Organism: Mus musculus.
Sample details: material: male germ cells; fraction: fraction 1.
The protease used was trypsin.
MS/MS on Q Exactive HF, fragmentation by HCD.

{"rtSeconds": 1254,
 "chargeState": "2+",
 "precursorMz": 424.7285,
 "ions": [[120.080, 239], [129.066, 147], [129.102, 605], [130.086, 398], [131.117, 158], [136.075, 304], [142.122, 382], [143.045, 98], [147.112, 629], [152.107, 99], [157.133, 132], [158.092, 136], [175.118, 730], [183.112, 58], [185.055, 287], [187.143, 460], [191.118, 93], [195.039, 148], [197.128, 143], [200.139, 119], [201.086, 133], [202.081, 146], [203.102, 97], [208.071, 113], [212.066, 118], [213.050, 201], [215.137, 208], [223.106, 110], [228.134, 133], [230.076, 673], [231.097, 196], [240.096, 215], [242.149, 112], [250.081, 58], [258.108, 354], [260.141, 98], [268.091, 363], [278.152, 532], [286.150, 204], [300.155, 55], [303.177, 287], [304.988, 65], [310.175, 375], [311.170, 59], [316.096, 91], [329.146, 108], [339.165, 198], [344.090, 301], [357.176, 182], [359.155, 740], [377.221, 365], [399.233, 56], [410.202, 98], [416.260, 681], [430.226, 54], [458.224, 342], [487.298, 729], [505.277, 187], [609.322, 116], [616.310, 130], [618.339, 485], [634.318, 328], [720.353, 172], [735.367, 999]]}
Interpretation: ITEQVMK
Estimated probability: 99%
Modified residues: none
Formula: C36H65N9O12S
Precursor mass error: -5.8 ppm
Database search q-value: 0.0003
Protein: Glutathione peroxidase 7 (Gpx7, Q99LJ6)
Position in protein: 171-177
Taxon: Mus musculus
Residues the ladder does not order: none
Annotated peaks: y1 147.112 | y2 278.152 | y3 377.221 | y4 505.277 | y5 634.318 | y6 735.367 | b2 215.137 | y1-H2O 129.102 | y1-NH3 130.086 | y2-H2O 260.141 | y5-H2O 616.310 | b2-H2O 197.128 | a2 187.143 | int. EQV-H2O 339.165 | int. EQV 357.176 | int. TEQ 359.155 | int. TEQV 458.224